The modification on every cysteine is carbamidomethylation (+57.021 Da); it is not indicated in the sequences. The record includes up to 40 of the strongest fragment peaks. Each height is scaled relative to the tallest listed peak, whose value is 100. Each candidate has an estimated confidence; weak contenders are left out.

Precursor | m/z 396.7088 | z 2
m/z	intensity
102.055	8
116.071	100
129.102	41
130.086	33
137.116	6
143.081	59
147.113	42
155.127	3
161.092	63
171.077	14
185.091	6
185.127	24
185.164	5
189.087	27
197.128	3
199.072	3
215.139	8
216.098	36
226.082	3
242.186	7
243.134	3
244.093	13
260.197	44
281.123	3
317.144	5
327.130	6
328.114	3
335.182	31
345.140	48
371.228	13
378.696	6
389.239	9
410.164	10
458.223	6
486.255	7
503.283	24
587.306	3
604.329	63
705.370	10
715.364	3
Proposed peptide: STTNELK [confident, 99%]
Precursor mass error: +0.7 ppm
Matched intensity: 67%
Protein: DNA repair protein RAD50 (RAD50, Q92878)
Protein's organism: Homo sapiens
Neutral mass: 791.403 Da
Order not fixed by the main ion series: none
Peak labels:
102.055	8	imm. E
116.071	100	?
129.102	41	y(1)-H2O
130.086	33	y(1)-NH3
137.116	6	?
143.081	59	?
147.113	42	y(1)
155.127	3	?
161.092	63	a(2)
171.077	14	b(2)-H2O
185.091	6	?
185.127	24	?
185.164	5	?
189.087	27	b(2)
197.128	3	?
199.072	3	?
215.139	8	internal-EL-CO
216.098	36	internal-TN
226.082	3	internal-NE-H2O
242.186	7	y(2)-H2O
243.134	3	internal-EL
244.093	13	internal-NE
260.197	44	y(2)
281.123	3	?
317.144	5	internal-TTN
327.130	6	internal-TNE-H2O
328.114	3	?
335.182	31	?
345.140	48	internal-TNE
371.228	13	y(3)-H2O
378.696	6	?
389.239	9	y(3)
410.164	10	?
458.223	6	internal-TNEL
486.255	7	y(4)-NH3
503.283	24	y(4)
587.306	3	y(5)-NH3
604.329	63	y(5)
705.370	10	y(6)
715.364	3	?

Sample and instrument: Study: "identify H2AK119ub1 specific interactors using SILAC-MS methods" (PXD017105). Species sampled: Homo sapiens. Proteins were subjected to digestion with trypsin. MS instrument: Q Exactive | fragmentation: HCD.